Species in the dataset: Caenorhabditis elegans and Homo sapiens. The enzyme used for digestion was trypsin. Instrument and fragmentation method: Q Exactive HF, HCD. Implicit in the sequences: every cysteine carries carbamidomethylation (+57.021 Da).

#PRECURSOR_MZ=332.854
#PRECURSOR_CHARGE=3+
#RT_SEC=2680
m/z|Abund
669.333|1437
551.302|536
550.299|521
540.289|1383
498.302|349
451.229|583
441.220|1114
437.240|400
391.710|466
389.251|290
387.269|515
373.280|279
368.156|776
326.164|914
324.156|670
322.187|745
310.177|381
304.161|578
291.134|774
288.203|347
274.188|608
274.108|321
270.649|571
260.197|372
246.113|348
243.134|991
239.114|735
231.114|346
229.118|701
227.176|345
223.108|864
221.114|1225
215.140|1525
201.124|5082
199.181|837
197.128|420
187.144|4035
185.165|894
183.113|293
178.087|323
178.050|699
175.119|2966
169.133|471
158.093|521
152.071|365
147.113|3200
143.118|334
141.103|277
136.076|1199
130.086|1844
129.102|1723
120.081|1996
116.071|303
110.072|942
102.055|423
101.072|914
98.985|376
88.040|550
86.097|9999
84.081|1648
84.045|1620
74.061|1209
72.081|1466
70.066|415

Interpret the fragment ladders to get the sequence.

With a charge of 3+, the precursor at m/z 332.854 amounts to 995.540 Da as a neutral molecule.

y ions in order from the C-terminus, measured from water plus a proton (19.018):
y1 175.119: +156.101 = R
y2 304.161: +129.042 = E
y3 441.220: +137.059 = H
y4 540.289: +99.069 = V
y5 669.333: +129.044 = E
Spacing between the final y ion and MH+: 327.21 = a gap (residues unknown)

Combined: <gap 327.21>EVHER. These steps give only the mass of each gap.

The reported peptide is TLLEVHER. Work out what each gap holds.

TLL accounts for the 327.21 gap (calc. 327.216).
The peptide's calculated mass is 995.540 Da.

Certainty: 0.99
Ion assignments: 72.081 = imm(V); 74.061 = a1; 84.045 = imm(E-H2O); 86.097 = imm(L/I); 102.055 = imm(E); 110.072 = imm(H); 158.093 = y1-NH3; 175.119 = y1; 187.144 = a2; 197.128 = b2-H2O; 199.181 = LL-CO internal; 201.124 = EV-CO internal; 215.140 = b2; 221.114 = y3(2+); 227.176 = LL internal; 229.118 = EV internal; 243.134 = LE internal; 270.649 = y4(2+); 304.161 = y2; 326.164 = y5-H2O(2+); 391.710 = y6(2+); 441.220 = y3; 540.289 = y4; 669.333 = y5